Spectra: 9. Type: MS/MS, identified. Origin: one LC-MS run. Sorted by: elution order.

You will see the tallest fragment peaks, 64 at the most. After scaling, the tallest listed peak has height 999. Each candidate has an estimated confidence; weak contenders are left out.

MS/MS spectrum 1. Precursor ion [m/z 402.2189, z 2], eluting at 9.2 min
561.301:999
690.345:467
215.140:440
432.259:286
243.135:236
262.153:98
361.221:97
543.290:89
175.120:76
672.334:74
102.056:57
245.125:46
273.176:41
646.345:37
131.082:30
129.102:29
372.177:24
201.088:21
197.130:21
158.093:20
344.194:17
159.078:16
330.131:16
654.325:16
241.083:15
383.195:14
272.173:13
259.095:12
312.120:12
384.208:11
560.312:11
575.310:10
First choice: LEEAVSR (very high)
Calculated mass: 802.4185 Da; Cleavages seen: 6 of 6; Measured neutral mass: 802.423 Da; Residues the ladder does not order: none
Fragment matches: [(102.056, "immonium E"), (158.093, "y1-NH3"), (175.120, "y1"), (201.088, "internal EA"), (215.140, "a2"), (241.083, "internal EE-H2O"), (243.135, "b2"), (245.125, "y2-NH3"), (259.095, "internal EE"), (262.153, "y2"), (312.120, "internal EEA-H2O"), (330.131, "internal EEA"), (344.194, "y3-NH3"), (361.221, "y3"), (372.177, "b3"), (432.259, "y4"), (543.290, "y5-H2O"), (561.301, "y5"), (672.334, "y6-H2O"), (690.345, "y6")]

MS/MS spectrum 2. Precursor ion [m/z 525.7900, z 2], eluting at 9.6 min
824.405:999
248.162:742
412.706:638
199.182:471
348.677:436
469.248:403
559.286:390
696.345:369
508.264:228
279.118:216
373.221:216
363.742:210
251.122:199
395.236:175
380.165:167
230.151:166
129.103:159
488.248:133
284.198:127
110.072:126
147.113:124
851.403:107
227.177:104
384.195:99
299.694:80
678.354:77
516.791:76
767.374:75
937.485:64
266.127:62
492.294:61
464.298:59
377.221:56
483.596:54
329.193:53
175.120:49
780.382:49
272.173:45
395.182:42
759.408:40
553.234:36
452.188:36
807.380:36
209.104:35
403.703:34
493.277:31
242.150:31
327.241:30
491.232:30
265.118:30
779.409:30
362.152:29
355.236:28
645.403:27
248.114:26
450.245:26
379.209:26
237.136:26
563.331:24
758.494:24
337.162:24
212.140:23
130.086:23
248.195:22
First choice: LIGAHADTPR (very high)
Calculated mass: 1049.5618 Da; Cleavages seen: 9 of 9; Measured neutral mass: 1049.565 Da; Residues the ladder does not order: none
Fragment matches: [(110.072, "immonium H"), (175.120, "y1"), (199.182, "a2"), (209.104, "internal AH"), (227.177, "b2"), (242.150, "internal IGA"), (266.127, "internal GAH"), (272.173, "y2"), (284.198, "b3"), (327.241, "a4"), (337.162, "internal GAHA"), (348.677, "y6++"), (355.236, "b4"), (373.221, "y3"), (379.209, "internal IGAH"), (384.195, "y7++"), (403.703, "y8-H2O++"), (412.706, "y8++"), (464.298, "a5"), (469.248, "y9++"), (488.248, "y4"), (492.294, "b5"), (559.286, "y5"), (563.331, "b6"), (678.354, "b7"), (696.345, "y6"), (779.409, "b8"), (807.380, "y8-NH3"), (824.405, "y8"), (937.485, "y9")]

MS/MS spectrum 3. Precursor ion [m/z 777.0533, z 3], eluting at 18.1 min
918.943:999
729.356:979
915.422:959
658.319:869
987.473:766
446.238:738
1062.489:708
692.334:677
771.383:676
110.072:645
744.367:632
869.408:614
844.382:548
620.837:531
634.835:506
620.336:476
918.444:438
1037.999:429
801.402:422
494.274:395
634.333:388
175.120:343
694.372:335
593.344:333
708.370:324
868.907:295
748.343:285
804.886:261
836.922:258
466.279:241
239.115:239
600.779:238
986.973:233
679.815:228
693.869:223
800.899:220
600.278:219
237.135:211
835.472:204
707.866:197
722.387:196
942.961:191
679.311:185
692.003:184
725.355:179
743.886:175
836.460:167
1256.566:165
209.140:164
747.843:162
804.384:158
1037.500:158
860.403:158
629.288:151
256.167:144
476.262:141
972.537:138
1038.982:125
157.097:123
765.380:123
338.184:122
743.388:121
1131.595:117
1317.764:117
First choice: VGVTHVELHTGHFADAPDAAER (very high)
Calculated mass: 2328.1247 Da; Cleavages seen: 17 of 21; Measured neutral mass: 2328.138 Da; Residues the ladder does not order: V1-G2, P17-D18, A19-E21
Fragment matches: [(110.072, "immonium H"), (157.097, "b2"), (175.120, "y1"), (209.140, "internal HV-CO"), (237.135, "internal HV"), (239.115, "internal TH"), (256.167, "b3"), (338.184, "internal VTH"), (446.238, "y4"), (466.279, "a5"), (476.262, "b5-H2O"), (494.274, "b5"), (593.344, "b6"), (600.278, "y11++"), (600.779, "y11++ iso1"), (634.333, "b12++"), (634.835, "b12++ iso1"), (658.319, "y6"), (679.311, "y13++"), (679.815, "y13++ iso1"), (692.003, "y19+++"), (707.866, "b13++"), (708.370, "b13++ iso1"), (722.387, "b7"), (729.356, "y7"), (743.388, "b14++"), (743.886, "b14++ iso1"), (747.843, "y14++"), (748.343, "y14++ iso1"), (771.383, "precursor-NH3+++"), (800.899, "b15++"), (801.402, "b15++ iso1"), (804.384, "y15++"), (804.886, "y15++ iso1"), (835.472, "b8"), (844.382, "y8"), (868.907, "y16++"), (869.408, "y16++ iso1"), (915.422, "y9"), (918.444, "y17++"), (972.537, "b9"), (986.973, "y18++"), (1037.500, "y19++"), (1062.489, "y10"), (1256.566, "y12")]

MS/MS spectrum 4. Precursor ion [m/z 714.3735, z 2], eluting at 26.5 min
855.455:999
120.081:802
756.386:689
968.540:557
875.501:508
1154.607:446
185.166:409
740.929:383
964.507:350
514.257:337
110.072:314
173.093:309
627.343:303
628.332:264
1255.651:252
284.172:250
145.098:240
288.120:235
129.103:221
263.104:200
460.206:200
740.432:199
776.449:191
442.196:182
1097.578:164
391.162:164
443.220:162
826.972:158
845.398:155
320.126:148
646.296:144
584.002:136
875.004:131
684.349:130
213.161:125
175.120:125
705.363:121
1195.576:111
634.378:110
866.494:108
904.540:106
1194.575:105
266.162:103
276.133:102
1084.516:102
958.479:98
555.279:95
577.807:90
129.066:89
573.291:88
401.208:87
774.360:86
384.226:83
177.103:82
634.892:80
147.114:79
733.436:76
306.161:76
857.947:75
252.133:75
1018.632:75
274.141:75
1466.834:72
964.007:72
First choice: TATGEIVEIAHMR (very high)
Calculated mass: 1426.7238 Da; Cleavages seen: 11 of 12; Measured neutral mass: 1426.732 Da; Residues the ladder does not order: T1-A2
Fragment matches: [(110.072, "immonium H"), (145.098, "a2"), (173.093, "b2"), (175.120, "y1"), (185.166, "internal IV-CO"), (213.161, "internal IV"), (274.141, "b3"), (288.120, "internal TGE"), (306.161, "y2"), (401.208, "internal TGEI"), (442.196, "b5-H2O"), (443.220, "y3"), (460.206, "b5"), (514.257, "y4"), (555.279, "b6-H2O"), (573.291, "b6"), (577.807, "y10++"), (627.343, "y5"), (628.332, "y11++"), (705.363, "precursor-H2O++"), (756.386, "y6"), (855.455, "y7"), (968.540, "y8"), (1097.578, "y9"), (1154.607, "y10"), (1255.651, "y11")]

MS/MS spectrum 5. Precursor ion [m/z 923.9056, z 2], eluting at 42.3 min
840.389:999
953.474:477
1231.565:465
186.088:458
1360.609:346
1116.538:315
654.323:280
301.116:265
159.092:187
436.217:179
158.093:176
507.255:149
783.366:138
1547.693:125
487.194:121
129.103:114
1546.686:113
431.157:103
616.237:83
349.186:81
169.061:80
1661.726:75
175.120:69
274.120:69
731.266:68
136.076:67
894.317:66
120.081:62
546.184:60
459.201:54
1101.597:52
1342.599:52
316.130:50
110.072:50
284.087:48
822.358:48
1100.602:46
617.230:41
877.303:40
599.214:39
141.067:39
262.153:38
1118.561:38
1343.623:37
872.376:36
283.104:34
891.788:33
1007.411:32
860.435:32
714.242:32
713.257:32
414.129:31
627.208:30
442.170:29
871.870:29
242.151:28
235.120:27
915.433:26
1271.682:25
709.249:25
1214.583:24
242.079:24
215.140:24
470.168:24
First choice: NADWEDYLGEFASSSR (very high)
Calculated mass: 1845.7806 Da; Cleavages seen: 14 of 15; Measured neutral mass: 1845.797 Da; Residues the ladder does not order: N1-A2
Fragment matches: [(120.081, "immonium F"), (136.076, "immonium Y"), (158.093, "a2"), (159.092, "immonium W"), (169.061, "b2-NH3"), (175.120, "y1"), (186.088, "b2"), (262.153, "y2"), (283.104, "b3-H2O"), (284.087, "b3-NH3"), (301.116, "b3"), (316.130, "internal WE"), (349.186, "y3"), (431.157, "internal DWE"), (436.217, "y4"), (459.201, "a4"), (470.168, "b4-NH3"), (487.194, "b4"), (507.255, "y5"), (546.184, "internal DWED"), (599.214, "b5-NH3"), (616.237, "b5"), (654.323, "y6"), (713.257, "b6-H2O"), (714.242, "b6-NH3"), (731.266, "b6"), (783.366, "y7"), (822.358, "y14-H2O++"), (840.389, "y8"), (877.303, "b7-NH3"), (953.474, "y9"), (1007.411, "b8"), (1116.538, "y10"), (1231.565, "y11"), (1342.599, "y12-H2O"), (1360.609, "y12"), (1546.686, "y13"), (1547.693, "y13 iso1"), (1661.726, "y14")]

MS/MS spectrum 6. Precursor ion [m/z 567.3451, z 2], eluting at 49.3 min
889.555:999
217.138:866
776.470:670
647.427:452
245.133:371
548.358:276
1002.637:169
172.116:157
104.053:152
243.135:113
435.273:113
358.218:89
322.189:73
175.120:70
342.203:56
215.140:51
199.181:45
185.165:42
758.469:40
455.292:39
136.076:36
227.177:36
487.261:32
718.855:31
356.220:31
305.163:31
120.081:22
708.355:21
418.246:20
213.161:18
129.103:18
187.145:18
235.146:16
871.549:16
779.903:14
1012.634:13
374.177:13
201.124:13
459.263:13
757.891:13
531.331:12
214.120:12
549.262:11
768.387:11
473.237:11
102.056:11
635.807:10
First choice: MLLEVLLFR (very high)
Calculated mass: 1132.6678 Da; Cleavages seen: 8 of 8; Measured neutral mass: 1132.676 Da; Residues the ladder does not order: none
Fragment matches: [(102.056, "immonium E"), (104.053, "immonium M"), (120.081, "immonium F"), (175.120, "y1"), (185.165, "internal VL-CO"), (199.181, "internal LL-CO"), (213.161, "internal VL"), (215.140, "internal LE-CO"), (217.138, "a2"), (227.177, "internal LL"), (243.135, "internal LE"), (245.133, "b2"), (305.163, "y2-NH3"), (322.189, "y2"), (342.203, "internal LEV"), (356.220, "internal LLE"), (358.218, "b3"), (418.246, "y3-NH3"), (435.273, "y3"), (455.292, "internal LLEV"), (459.263, "a4"), (487.261, "b4"), (531.331, "y4-NH3"), (548.358, "y4"), (647.427, "y5"), (776.470, "y6"), (871.549, "y7-H2O"), (889.555, "y7"), (1002.637, "y8")]

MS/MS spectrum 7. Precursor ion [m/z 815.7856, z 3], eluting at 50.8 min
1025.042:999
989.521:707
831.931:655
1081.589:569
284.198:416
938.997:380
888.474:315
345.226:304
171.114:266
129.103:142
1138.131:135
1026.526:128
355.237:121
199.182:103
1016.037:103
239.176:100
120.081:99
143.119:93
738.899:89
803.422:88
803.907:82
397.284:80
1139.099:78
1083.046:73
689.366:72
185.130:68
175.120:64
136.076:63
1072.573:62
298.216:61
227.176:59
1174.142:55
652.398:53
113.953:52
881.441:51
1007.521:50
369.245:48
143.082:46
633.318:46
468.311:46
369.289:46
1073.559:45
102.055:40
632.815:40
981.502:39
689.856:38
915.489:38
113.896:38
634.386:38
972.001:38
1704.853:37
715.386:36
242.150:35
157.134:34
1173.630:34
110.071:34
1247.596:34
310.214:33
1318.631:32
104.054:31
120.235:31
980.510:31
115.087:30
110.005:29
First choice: VAIIATTIGEVLGYEGERLDGLR (very high)
Calculated mass: 2444.3275 Da; Cleavages seen: 14 of 22; Measured neutral mass: 2444.335 Da; Residues the ladder does not order: G13-D20, G21-L22
Fragment matches: [(102.055, "immonium E"), (136.076, "immonium Y"), (143.119, "a2"), (157.134, "internal AI-CO"), (171.114, "b2"), (175.120, "y1"), (185.130, "internal AI"), (199.182, "internal II-CO"), (227.176, "internal II"), (284.198, "b3"), (298.216, "internal AII"), (345.226, "y3"), (369.289, "a4"), (397.284, "b4"), (632.815, "y11++"), (633.318, "y11++ iso1"), (652.398, "b7-H2O"), (689.366, "y12++"), (738.899, "y13++"), (803.422, "y14++"), (831.931, "y15++"), (888.474, "y16++"), (938.997, "y17++"), (980.510, "y18-H2O++"), (989.521, "y18++"), (1016.037, "y19-H2O++"), (1025.042, "y19++"), (1026.526, "y9-H2O"), (1072.573, "y20-H2O++"), (1081.589, "y20++"), (1138.131, "y21++"), (1173.630, "y22++"), (1247.596, "y11-NH3")]

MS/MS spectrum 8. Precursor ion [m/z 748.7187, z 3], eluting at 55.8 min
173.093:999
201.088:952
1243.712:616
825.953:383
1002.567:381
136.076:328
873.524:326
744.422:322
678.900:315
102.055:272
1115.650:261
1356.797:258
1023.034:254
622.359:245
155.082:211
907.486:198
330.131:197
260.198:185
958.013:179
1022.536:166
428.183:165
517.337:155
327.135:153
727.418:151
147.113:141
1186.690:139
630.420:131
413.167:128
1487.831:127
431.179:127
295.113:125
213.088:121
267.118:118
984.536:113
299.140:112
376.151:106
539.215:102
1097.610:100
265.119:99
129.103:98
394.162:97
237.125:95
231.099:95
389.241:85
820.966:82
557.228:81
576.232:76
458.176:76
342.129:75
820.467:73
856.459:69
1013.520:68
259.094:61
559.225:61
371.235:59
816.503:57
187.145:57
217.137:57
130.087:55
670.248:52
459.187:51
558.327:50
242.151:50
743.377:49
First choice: AEETYYMLGAIEGWLKEIK (very high)
Calculated mass: 2243.1184 Da; Cleavages seen: 17 of 18; Measured neutral mass: 2243.134 Da; Residues the ladder does not order: A1-E2
Fragment matches: [(102.055, "immonium E"), (129.103, "y1-H2O"), (130.087, "y1-NH3"), (136.076, "immonium Y"), (147.113, "y1"), (173.093, "a2"), (201.088, "b2"), (213.088, "internal ET-H2O"), (231.099, "internal ET"), (237.125, "internal TY-CO"), (242.151, "internal LGA"), (259.094, "internal EE"), (260.198, "y2"), (265.119, "internal TY"), (267.118, "internal YM-CO"), (295.113, "internal YM"), (299.140, "internal YY-CO"), (327.135, "internal YY"), (330.131, "b3"), (371.235, "y3-H2O"), (376.151, "internal ETY-H2O"), (389.241, "y3"), (394.162, "internal ETY"), (413.167, "b4-H2O"), (428.183, "internal TYY"), (431.179, "b4"), (458.176, "internal YYM"), (517.337, "y4"), (557.228, "internal ETYY"), (558.327, "y9++"), (559.225, "internal TYYM"), (576.232, "b5-H2O"), (622.359, "y11++"), (630.420, "y5"), (678.900, "y12++"), (744.422, "y13++"), (816.503, "y6"), (825.953, "y14++"), (873.524, "y7"), (907.486, "y15++"), (958.013, "y16++"), (1002.567, "y8"), (1013.520, "y17-H2O++"), (1022.536, "y17++"), (1023.034, "y17++ iso1"), (1115.650, "y9"), (1186.690, "y10"), (1243.712, "y11"), (1356.797, "y12"), (1487.831, "y13")]

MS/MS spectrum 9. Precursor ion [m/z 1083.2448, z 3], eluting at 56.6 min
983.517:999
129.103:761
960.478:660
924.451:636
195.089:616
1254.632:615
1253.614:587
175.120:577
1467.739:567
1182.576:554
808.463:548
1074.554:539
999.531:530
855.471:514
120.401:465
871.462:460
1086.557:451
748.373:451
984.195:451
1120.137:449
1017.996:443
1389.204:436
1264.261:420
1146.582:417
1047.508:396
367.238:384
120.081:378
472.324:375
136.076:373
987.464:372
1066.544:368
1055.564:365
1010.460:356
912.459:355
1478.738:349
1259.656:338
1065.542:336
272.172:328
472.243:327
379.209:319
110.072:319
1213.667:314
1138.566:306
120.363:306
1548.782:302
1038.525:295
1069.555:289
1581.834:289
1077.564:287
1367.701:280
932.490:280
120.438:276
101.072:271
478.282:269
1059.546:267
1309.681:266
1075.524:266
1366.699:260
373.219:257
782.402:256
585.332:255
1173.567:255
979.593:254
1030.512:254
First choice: LADFREYDRESIPVLDDLESLALDILAR (high)
Calculated mass: 3246.6772 Da; Cleavages seen: 9 of 27; Measured neutral mass: 3246.713 Da; Residues the ladder does not order: L1-D3, F4-D8, R9-I12, P13-D16, E19-S20, L21-D24, I25-A27
Fragment matches: [(120.081, "immonium F"), (136.076, "immonium Y"), (175.120, "y1"), (472.324, "y4"), (748.373, "b12++"), (960.478, "b16++"), (983.517, "y25+++"), (1010.460, "b8"), (1017.996, "b17++"), (1065.542, "b18-H2O++"), (1074.554, "b18++"), (1077.564, "precursor-NH3+++"), (1173.567, "b20-H2O++"), (1182.576, "b20++")]
Looks chimeric with: TAEGILLTLTEVGYATLEDR/2 at m/z 1083.08, with b5 472.243, y8 924.451, y11 1253.614, y12 1366.699, y13 1467.739

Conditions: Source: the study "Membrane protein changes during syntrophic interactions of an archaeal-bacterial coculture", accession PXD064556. Species listed for the study: Nitratidesulfovibrio vulgaris str. Hildenborough and Methanococcus maripaludis S2. The sample: material: whole cells; medium: CCMA medium, anaerobic, 37 °C; time: stationary phase. Enzyme used for proteolysis: trypsin. Instrument: Orbitrap Exploris 480, HCD.